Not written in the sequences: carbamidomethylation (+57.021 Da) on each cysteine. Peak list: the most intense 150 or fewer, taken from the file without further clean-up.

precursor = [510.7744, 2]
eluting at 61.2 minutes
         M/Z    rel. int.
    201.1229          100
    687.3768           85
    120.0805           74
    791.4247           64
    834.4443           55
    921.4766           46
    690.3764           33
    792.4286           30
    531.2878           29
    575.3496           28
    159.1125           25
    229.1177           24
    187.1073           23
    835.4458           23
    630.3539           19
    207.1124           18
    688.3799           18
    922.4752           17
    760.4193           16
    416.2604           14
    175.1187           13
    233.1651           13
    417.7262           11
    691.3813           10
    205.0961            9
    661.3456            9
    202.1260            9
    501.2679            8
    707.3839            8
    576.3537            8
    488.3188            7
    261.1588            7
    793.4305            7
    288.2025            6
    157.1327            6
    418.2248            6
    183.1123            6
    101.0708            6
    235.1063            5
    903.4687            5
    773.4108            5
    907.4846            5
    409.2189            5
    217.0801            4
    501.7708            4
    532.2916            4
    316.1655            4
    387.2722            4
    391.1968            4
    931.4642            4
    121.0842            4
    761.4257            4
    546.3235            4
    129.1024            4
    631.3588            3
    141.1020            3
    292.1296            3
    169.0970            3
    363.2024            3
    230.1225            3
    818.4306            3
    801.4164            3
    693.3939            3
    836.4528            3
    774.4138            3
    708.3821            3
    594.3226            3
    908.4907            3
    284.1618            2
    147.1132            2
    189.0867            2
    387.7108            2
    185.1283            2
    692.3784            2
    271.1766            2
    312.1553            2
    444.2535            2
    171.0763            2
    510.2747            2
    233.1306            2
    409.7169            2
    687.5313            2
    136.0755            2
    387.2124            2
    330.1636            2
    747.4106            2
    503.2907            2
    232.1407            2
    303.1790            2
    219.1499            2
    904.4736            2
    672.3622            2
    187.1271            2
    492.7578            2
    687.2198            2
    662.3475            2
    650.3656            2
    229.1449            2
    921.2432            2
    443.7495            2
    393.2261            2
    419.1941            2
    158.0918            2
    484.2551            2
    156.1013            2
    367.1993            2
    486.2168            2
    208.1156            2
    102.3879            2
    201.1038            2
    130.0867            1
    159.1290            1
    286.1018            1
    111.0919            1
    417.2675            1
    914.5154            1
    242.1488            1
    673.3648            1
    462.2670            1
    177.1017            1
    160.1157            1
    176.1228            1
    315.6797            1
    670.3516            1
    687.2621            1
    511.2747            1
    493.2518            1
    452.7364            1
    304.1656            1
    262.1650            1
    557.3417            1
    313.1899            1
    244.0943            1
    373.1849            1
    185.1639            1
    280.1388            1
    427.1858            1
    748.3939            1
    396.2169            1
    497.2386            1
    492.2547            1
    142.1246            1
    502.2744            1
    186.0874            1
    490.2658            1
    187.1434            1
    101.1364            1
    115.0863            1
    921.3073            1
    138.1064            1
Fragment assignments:
y6: 687.3768
immonium F: 120.0805
y7: 834.4443
y8: 921.4766
y4: 531.2878
a2: 159.1125
b2: 187.1073
y7 isotope: 835.4458
y5: 630.3539
int. SF-CO: 207.1124
y6 isotope: 688.3799
y8 isotope: 922.4752
y3: 416.2604
y1: 175.1187
y7++: 417.7262
int. FG: 205.0961
y2: 288.2025
y7++ isotope: 418.2248
immonium Q: 101.0708
int. SF: 235.1063
y8-H2O: 903.4687
y4 isotope: 532.2916
b3-H2O: 316.1655
b4: 391.1968
immonium F isotope: 121.0842
y5 isotope: 631.3588
int. SFG: 292.1296
b2-H2O: 169.0970
a4: 363.2024
y7 2nd isotope: 836.4528
y2-NH3: 271.1766
y8-H2O isotope: 904.4736
int. FGVD: 419.1941
y1-NH3: 158.0918
int. SF-CO isotope: 208.1156
y3 isotope: 417.2675
int. QI: 242.1488
a5: 462.2670
int. FG-CO: 177.1017
a2 isotope: 160.1157
y1 isotope: 176.1228
y5++: 315.6797
y6-NH3: 670.3516
int. FGV: 304.1656
int. DQ: 244.0943
b4-H2O: 373.1849
b5: 490.2658
Candidate: VSFGVDQIR (confidence 99%)
Modified residues: none
Chemical formula: C45H73N13O14
Mass error: -5.6 ppm
Backbone bonds with an ion: 8 of 8
From protein: Large ribosomal subunit protein uL1 (rplA, A0AAQ0RRW4)
Residues: 178-186
Neutral mass: 1019.534 Da
Stretches of unproven order: none
Probably mixed in: DLTDSTVLR, 2+, precursor 510.27. Ions: b2 229.1177, b3 330.1636, y3 387.2722, y4 488.3188, y5 575.3496, y6 690.3764, y7 791.4247

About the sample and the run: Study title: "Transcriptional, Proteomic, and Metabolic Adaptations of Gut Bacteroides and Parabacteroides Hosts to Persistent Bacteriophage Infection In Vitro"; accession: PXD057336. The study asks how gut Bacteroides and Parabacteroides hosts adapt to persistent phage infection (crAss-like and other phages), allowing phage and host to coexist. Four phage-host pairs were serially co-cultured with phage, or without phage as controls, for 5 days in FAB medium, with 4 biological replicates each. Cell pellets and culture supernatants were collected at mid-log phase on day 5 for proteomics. Cleavage enzyme: trypsin. Precursors were fragmented using HCD; instrument: Orbitrap Exploris 480.